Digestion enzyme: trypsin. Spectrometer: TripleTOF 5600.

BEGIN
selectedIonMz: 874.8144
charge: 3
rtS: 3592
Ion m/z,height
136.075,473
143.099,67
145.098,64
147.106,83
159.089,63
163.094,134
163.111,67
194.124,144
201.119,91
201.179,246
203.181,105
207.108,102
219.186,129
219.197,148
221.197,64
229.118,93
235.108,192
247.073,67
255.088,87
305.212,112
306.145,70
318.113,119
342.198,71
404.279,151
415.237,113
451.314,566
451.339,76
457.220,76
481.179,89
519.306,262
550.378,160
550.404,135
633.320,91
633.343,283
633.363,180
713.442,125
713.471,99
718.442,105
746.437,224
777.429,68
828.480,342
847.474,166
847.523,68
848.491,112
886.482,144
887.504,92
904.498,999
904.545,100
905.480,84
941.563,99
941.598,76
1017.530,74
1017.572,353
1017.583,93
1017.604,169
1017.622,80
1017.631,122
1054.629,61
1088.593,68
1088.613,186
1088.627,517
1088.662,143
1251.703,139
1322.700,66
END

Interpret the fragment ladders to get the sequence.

For precursor m/z 874.8144 and charge 3+: neutral mass 2621.421 Da.

In the y series, reading runs from the C-terminus and begins at water plus a proton (19.018):
y1 451.314: +432.296 = K(+304.21)
y2 550.378: +99.064 = V
y3 713.442: +163.064 = Y
y4 828.480: +115.038 = D
y5 941.563: +113.083 = L/I
y6 1054.629: +113.066 = L/I
From the last y ion up to MH+: 1567.80 = an unassigned stretch

b series, N-terminal residue first, counted from a proton (1.007):
b1 404.279: +403.272 = V with the terminal +304.21
b2 519.306: +115.027 = D
b3 633.343: +114.037 = N
b4 746.437: +113.094 = L/I
b5 847.474: +101.037 = T
b6 904.498: +57.024 = G
b7 1017.583: +113.085 = L/I
b8 1088.627: +71.044 = A
b9 1251.703: +163.076 = Y

Given the precursor mass, the b ion at 1251.703 and the y ion at 1054.629 break bonds that are 317.10 apart: a gap that could be M + W

Partial sequence: [iTRAQ8plex]-VDNLTGLAY[gap 317.10]LLDYVK[iTRAQ8plex]. L stands for leucine or isoleucine, which have the same mass.

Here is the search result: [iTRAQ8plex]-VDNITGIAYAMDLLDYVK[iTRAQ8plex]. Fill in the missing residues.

317.10 Da is AMD, whose residues add up to 317.105.
Total: 2621.424 Da calculated, 2621.421 Da from the precursor.

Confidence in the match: very strong
Marked peaks:
m/z 904.498: b6
m/z 451.314: y1
m/z 1088.627: b8
m/z 136.075: immonium Y
m/z 828.480: y4
m/z 633.343: b3
m/z 519.306: b2
m/z 746.437: b4
m/z 235.108: int(AY)
m/z 847.474: b5
m/z 550.378: y2
m/z 404.279: b1
m/z 886.482: b6-18
m/z 1251.703: b9
m/z 713.442: y3
m/z 305.212: cleaved tag
m/z 941.563: y5
m/z 1017.583: b7
m/z 229.118: int(DL)
m/z 342.198: int(DLL)
m/z 306.145: int(AYA)
m/z 247.073: int(MD)
m/z 1322.700: b10
m/z 1054.629: y6